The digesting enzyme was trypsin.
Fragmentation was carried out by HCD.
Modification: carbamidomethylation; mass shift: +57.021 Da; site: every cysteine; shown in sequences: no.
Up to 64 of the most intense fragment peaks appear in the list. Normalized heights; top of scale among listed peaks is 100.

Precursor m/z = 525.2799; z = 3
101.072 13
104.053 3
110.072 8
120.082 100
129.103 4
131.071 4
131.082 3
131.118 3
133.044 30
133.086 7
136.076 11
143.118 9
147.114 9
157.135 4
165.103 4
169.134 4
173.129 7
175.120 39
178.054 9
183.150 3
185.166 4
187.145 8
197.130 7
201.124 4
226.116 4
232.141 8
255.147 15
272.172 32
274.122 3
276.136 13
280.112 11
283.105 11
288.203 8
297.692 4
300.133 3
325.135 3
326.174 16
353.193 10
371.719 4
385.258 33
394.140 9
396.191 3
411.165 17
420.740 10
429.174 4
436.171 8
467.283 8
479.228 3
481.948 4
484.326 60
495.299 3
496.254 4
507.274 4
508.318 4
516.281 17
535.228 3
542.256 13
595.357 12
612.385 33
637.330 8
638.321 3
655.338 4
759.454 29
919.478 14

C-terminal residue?
Residue: arginine (R).

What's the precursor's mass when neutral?
1572.818 Da, the result of (m/z minus 1.00728) times 3.

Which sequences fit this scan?
EGNQLLCFQVLPR
Estimated confidence: near certain
Lower-ranked matches: none

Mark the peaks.
101.07: imm(Q), 120.08: imm(F), 133.04: imm(C(cam)), 175.12: y1, 255.15: y2-NH3, 272.17: y2, 274.12: int. LC, 276.14: int. FQ, 283.11: b3-H2O, 300.13: int. GNQ, 371.72: y6-NH3^2+, 385.26: y3, 411.17: b4-H2O, 429.17: b4, 484.33: y4, 542.26: b5, 595.36: y5-NH3, 612.39: y5, 637.33: b6-H2O, 638.32: b6-NH3, 655.34: b6, 759.45: y6, 919.48: y7